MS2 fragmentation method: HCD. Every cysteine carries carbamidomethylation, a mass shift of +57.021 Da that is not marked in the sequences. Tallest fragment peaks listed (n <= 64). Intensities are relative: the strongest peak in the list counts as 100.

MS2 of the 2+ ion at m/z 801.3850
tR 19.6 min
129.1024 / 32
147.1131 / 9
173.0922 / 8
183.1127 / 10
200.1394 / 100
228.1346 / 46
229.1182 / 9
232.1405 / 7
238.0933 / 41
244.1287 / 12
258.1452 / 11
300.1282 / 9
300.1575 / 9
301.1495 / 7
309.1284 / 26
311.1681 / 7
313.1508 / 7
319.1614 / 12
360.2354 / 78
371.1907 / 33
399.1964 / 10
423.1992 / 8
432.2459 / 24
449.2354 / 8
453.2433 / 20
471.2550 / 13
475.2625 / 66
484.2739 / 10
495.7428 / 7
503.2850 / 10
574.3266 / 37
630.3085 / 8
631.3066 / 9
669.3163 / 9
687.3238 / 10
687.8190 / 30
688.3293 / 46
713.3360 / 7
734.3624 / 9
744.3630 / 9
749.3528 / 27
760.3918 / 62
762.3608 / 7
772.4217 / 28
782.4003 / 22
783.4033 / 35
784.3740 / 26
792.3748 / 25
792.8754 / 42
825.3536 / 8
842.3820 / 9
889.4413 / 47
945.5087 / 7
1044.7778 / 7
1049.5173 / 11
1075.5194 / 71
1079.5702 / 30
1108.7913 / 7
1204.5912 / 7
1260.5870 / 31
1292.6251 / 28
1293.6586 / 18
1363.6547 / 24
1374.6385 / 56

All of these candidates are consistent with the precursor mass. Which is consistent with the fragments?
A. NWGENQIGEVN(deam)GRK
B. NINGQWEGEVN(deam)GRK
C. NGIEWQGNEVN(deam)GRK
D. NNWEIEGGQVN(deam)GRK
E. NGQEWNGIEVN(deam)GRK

Answer B: NINGQWEGEVN(deam)GRK. Matching b and y ions: 7 for A, 15 for B, 5 for C, 5 for D and 6 for E.

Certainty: 99%
Ion assignments:
- y1-H2O, 129.1024
- y1, 147.1131
- a2, 200.1394
- b2, 228.1346
- EV internal, 229.1182
- NGQ internal, 300.1282
- y3, 360.2354
- b4, 399.1964
- y4, 475.2625
- y5, 574.3266
- y12^2, 687.8190
- b6, 713.3360
- y13^2, 744.3630
- y7, 760.3918
- precursor-H2O^2, 792.3748
- precursor-NH3^2, 792.8754
- b7-NH3, 825.3536
- b7, 842.3820
- y8, 889.4413
- y9, 1075.5194
- y11, 1260.5870
- y12, 1374.6385